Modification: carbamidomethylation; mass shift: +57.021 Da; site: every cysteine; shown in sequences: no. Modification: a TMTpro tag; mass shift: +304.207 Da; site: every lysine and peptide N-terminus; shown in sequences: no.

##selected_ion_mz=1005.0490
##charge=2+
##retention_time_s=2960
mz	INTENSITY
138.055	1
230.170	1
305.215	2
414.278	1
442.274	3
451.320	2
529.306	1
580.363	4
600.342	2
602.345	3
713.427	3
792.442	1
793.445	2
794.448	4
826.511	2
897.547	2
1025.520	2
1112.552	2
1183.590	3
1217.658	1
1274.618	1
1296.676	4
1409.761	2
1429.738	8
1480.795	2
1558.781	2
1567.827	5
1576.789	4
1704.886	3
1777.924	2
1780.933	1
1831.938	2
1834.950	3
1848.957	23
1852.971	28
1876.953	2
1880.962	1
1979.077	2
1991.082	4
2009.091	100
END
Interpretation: no confident match
Observed mass: 2008.083 Da

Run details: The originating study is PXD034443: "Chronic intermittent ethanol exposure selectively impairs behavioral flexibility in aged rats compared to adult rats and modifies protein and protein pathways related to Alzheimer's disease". Taxonomy: Rattus norvegicus. Cleaved with trypsin. Instrument used: Q Exactive HF.